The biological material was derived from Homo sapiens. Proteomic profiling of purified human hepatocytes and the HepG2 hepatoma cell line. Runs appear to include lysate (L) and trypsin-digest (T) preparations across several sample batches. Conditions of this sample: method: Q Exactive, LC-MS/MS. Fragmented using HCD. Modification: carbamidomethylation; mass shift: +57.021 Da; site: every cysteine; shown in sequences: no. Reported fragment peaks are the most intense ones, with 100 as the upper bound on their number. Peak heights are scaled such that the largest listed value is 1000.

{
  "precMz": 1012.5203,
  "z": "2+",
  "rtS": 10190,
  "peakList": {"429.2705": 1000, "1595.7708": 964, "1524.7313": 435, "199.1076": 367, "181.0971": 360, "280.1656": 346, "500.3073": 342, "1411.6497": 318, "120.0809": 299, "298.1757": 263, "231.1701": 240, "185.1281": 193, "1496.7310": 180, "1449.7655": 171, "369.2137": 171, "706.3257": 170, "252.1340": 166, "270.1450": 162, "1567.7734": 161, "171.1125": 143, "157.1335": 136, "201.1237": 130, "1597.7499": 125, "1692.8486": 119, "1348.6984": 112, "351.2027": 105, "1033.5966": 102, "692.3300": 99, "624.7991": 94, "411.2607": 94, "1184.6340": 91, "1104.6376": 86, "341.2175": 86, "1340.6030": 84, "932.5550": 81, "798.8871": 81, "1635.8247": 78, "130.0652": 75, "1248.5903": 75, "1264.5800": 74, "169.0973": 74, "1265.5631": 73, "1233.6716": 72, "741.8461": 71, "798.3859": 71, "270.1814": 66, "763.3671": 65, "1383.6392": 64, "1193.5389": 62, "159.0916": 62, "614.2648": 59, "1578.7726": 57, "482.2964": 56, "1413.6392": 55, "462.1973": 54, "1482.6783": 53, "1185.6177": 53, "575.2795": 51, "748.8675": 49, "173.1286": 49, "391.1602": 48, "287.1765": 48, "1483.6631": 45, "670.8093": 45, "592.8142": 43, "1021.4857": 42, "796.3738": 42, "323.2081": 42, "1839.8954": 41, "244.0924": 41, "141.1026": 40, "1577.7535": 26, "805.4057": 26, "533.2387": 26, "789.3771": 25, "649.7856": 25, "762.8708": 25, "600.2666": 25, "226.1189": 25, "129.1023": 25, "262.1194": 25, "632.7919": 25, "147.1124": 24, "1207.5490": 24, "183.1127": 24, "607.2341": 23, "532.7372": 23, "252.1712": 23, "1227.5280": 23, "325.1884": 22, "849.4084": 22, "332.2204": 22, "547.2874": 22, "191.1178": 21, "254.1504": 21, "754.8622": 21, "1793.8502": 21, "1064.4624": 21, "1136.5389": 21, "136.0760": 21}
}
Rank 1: IAFGGETDEATRYIAPTVL
Estimated confidence: near certain
Next best: none close
Formula: C91H142N22O30; Monoisotopic mass: 2023.0262 Da; Error: -0.1 ppm; Intensity explained: 77%; From protein: Aldehyde dehydrogenase family 3 member A2 (ALDH3A2, P51648); Position in protein: 300-318; Organism: Homo sapiens; Order not fixed by the main ion series: I1-A2, F3-G4, G5-E6, V18-L19
Peak assignments:
y2: 231.1701
y3: 332.2204
y4: 429.2705
y5: 500.3073
y8: 932.5550
y9: 1033.5966
y10: 1104.6376
y11: 1233.6716
y12: 1348.6984
y13: 1449.7655
y15: 1635.8247
y17: 1839.8954
b2: 185.1281
b6: 575.2795
b12: 1248.5903
b12 2+: 624.7991
b13: 1411.6497
b13 2+: 706.3257
b14: 1524.7313
b14 2+: 762.8708
b15: 1595.7708
b15 2+: 798.3859
b17: 1793.8502
y4-H2O: 411.2607
y5-H2O: 482.2964
b15-H2O: 1577.7535
b15-H2O 2+: 789.3771
a2: 157.1335
a6: 547.2874
a14: 1496.7310
a15: 1567.7734
int AP-CO: 141.1026
int AP: 169.0973
int PT-CO: 171.1125
int TV-CO: 173.1286
int PT-H2O: 181.0971
int TV-H2O: 183.1127
int PT: 199.1076
int TV: 201.1237
int GGE: 244.0924
int APT-H2O: 252.1340
int FGG: 262.1194
int APT: 270.1450
int PTV-H2O: 280.1656
int PTV: 298.1757
int APTV: 369.2137
int FGGE: 391.1602
imm. F: 120.0809
imm. Y: 136.0760
b15 2+ M+1: 798.8871